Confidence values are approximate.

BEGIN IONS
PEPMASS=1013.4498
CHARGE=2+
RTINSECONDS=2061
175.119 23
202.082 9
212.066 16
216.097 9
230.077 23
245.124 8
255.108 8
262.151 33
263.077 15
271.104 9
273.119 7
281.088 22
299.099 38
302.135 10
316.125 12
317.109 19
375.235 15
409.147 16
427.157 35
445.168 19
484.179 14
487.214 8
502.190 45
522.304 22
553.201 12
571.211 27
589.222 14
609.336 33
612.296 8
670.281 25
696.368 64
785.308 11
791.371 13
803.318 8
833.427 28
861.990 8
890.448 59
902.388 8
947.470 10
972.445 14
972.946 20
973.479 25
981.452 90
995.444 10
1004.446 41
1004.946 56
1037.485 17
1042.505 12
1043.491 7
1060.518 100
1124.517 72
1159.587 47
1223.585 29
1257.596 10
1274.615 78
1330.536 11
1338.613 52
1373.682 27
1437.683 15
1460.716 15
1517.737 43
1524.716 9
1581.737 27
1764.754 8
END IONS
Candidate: [Formyl]-NSSQGSVDVSM[Oxidation]GHSSFISR - very likely
Mods: formylation on the N-terminus and oxidation on M11
Formula: C81H128N26O33S
Calculated mass: 2024.8858 Da
Protein match: Forkhead box protein K2 (FOXK2, Q01167)
Protein positions: 59-77
Residues whose order the peaks leave open: N1-S2
Peak assignments: {"1060.518": "y10-64", "981.452": "parent-64^2+", "1274.615": "y12-64", "1124.517": "y10", "696.368": "y6", "890.448": "y8", "1004.946": "parent-17^2+", "1338.613": "y12", "1159.587": "y11-64", "502.190": "b5", "1517.737": "y15-64", "1004.446": "parent-18^2+", "299.099": "b3-18", "427.157": "b4-18", "262.151": "y2", "609.336": "y5", "1223.585": "y11", "833.427": "y7", "1373.682": "y13-64", "571.211": "b6-18", "1581.737": "y15", "670.281": "b7-18", "230.077": "b2", "175.119": "y1", "522.304": "y4", "445.168": "b4", "317.109": "b3", "1037.485": "y9", "212.066": "b2-18", "1437.683": "y13", "1460.716": "y14-64", "375.235": "y3", "589.222": "b6", "484.179": "b5-18", "791.371": "y15^2+", "785.308": "b8-18", "1330.536": "b13", "302.135": "int(SVD)", "216.097": "int(SQ)", "202.082": "a2", "1524.716": "y14", "245.124": "y2-17", "1764.754": "b17", "803.318": "b8", "255.108": "int(SQG-18)", "902.388": "b9", "612.296": "y11^2+", "273.119": "int(SQG)"}

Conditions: Sampled organism(s): Homo sapiens. Digestion: trypsin. MS/MS on Orbitrap Fusion Lumos, fragmentation by HCD.